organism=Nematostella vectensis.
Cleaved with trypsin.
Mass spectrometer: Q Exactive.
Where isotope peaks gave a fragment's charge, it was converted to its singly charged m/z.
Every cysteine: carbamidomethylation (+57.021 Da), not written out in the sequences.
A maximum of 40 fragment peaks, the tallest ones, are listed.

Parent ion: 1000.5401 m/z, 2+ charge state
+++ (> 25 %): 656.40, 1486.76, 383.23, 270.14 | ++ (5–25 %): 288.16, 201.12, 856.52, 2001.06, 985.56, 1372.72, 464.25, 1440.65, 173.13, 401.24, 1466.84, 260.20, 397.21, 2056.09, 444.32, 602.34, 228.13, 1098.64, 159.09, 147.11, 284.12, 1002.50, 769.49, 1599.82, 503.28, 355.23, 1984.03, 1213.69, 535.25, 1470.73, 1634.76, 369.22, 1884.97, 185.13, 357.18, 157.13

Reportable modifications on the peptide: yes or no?
None.

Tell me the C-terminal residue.
The residue is lysine (K).

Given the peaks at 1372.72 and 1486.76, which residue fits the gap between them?
A gap of 114.04 fits asparagine (N), residue mass 114.04.

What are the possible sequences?
SLSLINCNLESIPDAILK
Match confidence: 99%

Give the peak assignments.
147.11 → y1
260.20 → y2
444.32 → y4
656.40 → y6
769.49 → y7
856.52 → y8
985.56 → y9
1098.64 → y10
1372.72 → y12
1486.76 → y13
201.12 → b2
288.16 → b3
401.24 → b4
270.14 → b3-H2O
383.23 → b4-H2O
173.13 → a2
157.13 → int. AI-CO
185.13 → int. AI
228.13 → int. IN
284.12 → int. PDA
357.18 → int. NLE
397.21 → int. IPDA

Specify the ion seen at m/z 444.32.
The ion y4 accounts for m/z 444.32: the last 4 residues (AILK), charge 1+.

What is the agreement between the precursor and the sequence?
The mass error is -0.2 ppm, as the calculated m/z is 1000.5403.

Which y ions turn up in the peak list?
y1, y2, y4, y6, y7, y8, y9, y10, y12 and y13.

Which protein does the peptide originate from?
LRRC8 pannexin-like TM region domain-containing protein (NEMVEDRAFT_v1g11702, A7SYJ2), residues 466 to 483.